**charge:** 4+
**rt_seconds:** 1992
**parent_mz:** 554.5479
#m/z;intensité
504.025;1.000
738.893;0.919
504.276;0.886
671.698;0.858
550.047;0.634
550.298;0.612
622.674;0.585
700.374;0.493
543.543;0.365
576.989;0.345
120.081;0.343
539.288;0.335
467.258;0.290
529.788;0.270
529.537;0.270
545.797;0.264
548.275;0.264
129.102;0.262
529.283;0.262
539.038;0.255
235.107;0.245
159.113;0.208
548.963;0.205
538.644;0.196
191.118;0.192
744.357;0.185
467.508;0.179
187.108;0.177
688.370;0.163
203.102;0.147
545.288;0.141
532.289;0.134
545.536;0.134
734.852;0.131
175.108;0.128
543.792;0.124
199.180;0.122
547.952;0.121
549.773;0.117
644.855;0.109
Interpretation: TTFHDGIVFSQRPVRLGER (good)
PTMs: none
Calculated monoisotopic mass: 2214.1658 Da
Backbone bonds with an ion: 5 of 18
Measured neutral mass: 2214.162 Da
Explained peaks:
m/z 538.644: y14³⁺
m/z 576.989: y15³⁺
m/z 622.674: y16³⁺
m/z 467.258: y16⁴⁺
m/z 671.698: y17³⁺
m/z 504.025: y17⁴⁺
m/z 529.283: y18⁴⁺
m/z 203.102: b2
m/z 175.108: a2
m/z 550.047: parent-H2O⁴⁺
m/z 120.081: imm. F
m/z 467.508: y16⁴⁺+i
m/z 504.276: y17⁴⁺+i
m/z 529.537: y18⁴⁺+i
m/z 529.788: y18⁴⁺+2i
m/z 550.298: parent-H2O⁴⁺+i

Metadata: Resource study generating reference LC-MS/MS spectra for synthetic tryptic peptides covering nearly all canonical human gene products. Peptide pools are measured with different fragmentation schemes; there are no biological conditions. The sample: run type: standard. Spectra were acquired by HCD fragmentation. The sample consists of synthetic peptides.